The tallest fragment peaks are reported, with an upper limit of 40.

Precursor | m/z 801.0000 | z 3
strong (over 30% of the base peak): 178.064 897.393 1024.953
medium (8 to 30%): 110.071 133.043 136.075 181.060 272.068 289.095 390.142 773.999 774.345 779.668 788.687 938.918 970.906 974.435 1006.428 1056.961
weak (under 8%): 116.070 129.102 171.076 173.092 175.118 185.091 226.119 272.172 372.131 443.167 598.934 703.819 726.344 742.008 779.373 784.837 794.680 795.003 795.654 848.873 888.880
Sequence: C[Carbamidomethyl]QTAM[Oxidation]PQYGC[Carbamidomethyl]VWC[Carbamidomethyl]EGERPR
Posterior probability: 0.90
Modified residues: carbamidomethylation on C1, oxidation on M5, carbamidomethylation on C10 and carbamidomethylation on C13
Molecular formula: C98H149N31O32S4
Calculated mass: 2399.9868 Da
Error: -3.6 ppm
Share of listed intensity explained: 73%
Bond coverage: 8 of 18
Species: Homo sapiens
Precursor neutral mass: 2399.978 Da
Order taken from the database: C1-Q2, Y8-R17
Ions assigned:
ion	m/z
a1+	133.043
Imm-Y	136.075
internal-TA	173.092
y1+	175.118
internal-PQ	226.119
b2-NH3+	272.068
y2+	272.172
b2+	289.095
b3-H2O+	372.131
b3+	390.142
b4-H2O+	443.167
y6-NH3+	726.344
p-CH4SO+++	779.668
y12++	784.837
p-H2O+++	795.003
y13++	848.873
y14-NH3++	888.880
y14++	897.393
y15++	970.906
y16-CH4SO++	974.435
y16++	1006.428
y17-CH4SO++	1024.953
y17++	1056.961

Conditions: Source species: Homo sapiens. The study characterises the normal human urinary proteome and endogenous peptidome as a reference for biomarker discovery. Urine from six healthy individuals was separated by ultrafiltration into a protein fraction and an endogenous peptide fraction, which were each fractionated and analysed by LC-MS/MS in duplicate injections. Sample conditions: material: urine; clinical group: healthy; extract: protein fraction (ultrafiltration retentate, digested); fraction: fraction 6; method: LC-MS/MS, Q Exactive. Note that fragmentation was by HCD.